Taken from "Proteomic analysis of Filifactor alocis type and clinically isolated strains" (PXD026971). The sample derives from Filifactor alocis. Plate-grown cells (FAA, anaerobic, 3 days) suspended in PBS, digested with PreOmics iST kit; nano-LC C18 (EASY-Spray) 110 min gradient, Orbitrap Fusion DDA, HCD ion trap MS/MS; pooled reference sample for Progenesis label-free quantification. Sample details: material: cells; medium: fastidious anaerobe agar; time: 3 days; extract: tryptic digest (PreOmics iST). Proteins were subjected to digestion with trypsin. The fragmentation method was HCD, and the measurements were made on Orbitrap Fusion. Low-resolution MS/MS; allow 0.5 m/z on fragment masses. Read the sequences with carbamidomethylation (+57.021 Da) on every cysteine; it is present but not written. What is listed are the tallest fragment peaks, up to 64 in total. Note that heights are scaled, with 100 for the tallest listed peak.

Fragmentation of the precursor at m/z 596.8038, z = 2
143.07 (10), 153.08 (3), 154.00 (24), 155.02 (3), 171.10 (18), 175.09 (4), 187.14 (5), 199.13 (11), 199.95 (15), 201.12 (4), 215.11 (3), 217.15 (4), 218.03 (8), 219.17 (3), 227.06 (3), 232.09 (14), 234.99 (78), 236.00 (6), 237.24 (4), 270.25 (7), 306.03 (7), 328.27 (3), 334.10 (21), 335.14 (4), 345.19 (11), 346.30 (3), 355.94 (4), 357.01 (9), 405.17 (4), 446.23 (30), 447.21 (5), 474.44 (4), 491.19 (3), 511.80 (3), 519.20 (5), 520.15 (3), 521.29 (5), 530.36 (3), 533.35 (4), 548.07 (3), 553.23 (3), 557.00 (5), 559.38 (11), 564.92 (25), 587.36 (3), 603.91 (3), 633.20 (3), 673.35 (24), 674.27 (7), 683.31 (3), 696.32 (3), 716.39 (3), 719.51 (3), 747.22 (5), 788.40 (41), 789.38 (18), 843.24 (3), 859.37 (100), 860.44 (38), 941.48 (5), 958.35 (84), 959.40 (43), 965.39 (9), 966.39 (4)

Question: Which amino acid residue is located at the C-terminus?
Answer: Arginine [R].

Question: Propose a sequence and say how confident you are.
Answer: SM(ox)VADNITLGR 99%

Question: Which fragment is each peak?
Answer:
  175.09 y1
  215.11 y2-NH3
  217.15 b2-H2O
  218.03 b2-NH3
  232.09 y2
  234.99 b2
  306.03 a3
  334.10 b3
  345.19 y3
  405.17 b4
  446.23 y4
  447.21 y4 isotope
  520.15 b5
  553.23 y10²⁺
  559.38 y5
  673.35 y6
  674.27 y6 isotope
  747.22 b7
  788.40 y7
  789.38 y7 isotope
  859.37 y8
  860.44 y8 isotope
  941.48 y9-NH3
  958.35 y9
  959.40 y9 isotope

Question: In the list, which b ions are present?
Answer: b2, b3, b4, b5 and b7.

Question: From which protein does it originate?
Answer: Chaperone protein DnaK (dnaK, D6GR87), residues 418 to 428.

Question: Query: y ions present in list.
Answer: y1, y2, y3, y4, y5, y6, y7, y8, y9 and y10.